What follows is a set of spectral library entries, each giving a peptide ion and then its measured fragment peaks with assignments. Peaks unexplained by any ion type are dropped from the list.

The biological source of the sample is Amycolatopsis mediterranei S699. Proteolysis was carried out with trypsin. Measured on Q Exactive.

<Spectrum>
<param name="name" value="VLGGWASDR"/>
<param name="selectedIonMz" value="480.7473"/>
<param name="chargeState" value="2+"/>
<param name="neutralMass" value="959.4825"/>
<masses>72.081 86.097 88.040 112.087 143.118 159.092 171.113 175.119 185.165 213.159 228.134 270.181 301.128 327.202 377.175 448.214 691.312 748.336 861.421</masses>
<heights>71.9 90.7 4.6 2.9 4.1 3.5 4.1 21.4 72.9 19.1 9.0 2.6 3.7 3.5 5.1 14.7 9.5 100.0 13.3</heights>
<ann>"immonium V" "immonium L/I" "immonium D" "immonium R-NH3" "internal LG-CO" "immonium W" "internal LG" "y1" "a2" "b2" "internal LGG" "b3" "internal GGW" "b4" "y3" "y4" "y6" "y7" "y8"</ann>
</Spectrum>
Posterior probability: 99%

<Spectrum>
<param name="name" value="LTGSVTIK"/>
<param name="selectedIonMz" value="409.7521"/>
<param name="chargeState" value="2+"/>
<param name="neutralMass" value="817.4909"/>
<masses>72.081 74.061 84.081 86.097 129.102 130.086 147.113 187.144 197.128 215.139 260.196 345.176 361.243 440.249 460.313 547.342 604.365 687.401 705.413</masses>
<heights>12.4 4.5 9.2 100.0 14.4 6.0 12.2 26.6 2.6 12.0 6.9 5.7 9.7 3.4 2.1 2.3 27.8 2.1 15.4</heights>
<ann>"immonium V" "immonium T" "immonium K-NH3" "immonium L/I" "y1-H2O" "y1-NH3" "y1" "a2" "b2-H2O" "b2" "y2" "internal TGSV" "y3" "b5-H2O" "y4" "y5" "y6" "y7-H2O" "y7"</ann>
</Spectrum>
Posterior probability: 99%

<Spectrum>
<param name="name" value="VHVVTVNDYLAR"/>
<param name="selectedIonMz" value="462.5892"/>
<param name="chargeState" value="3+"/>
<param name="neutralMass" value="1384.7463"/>
<masses>110.071 136.076 158.092 175.119 209.140 229.129 230.077 237.134 246.155 336.202 342.216 359.239 435.271 518.307 522.301 536.320 617.377 637.332 734.348 751.376</masses>
<heights>21.5 89.1 6.6 50.3 10.6 8.7 6.9 71.6 63.5 71.4 8.1 100.0 34.7 54.9 48.0 39.2 12.7 43.6 10.7 36.0</heights>
<ann>"immonium H" "immonium Y" "y1-NH3" "y1" "a2" "y2-NH3" "internal ND" "b2" "y2" "b3" "y3-NH3" "y3" "b4" "b5-H2O" "y4" "b5" "b6-H2O" "y5" "y6-NH3" "y6"</ann>
</Spectrum>
Posterior probability: 99%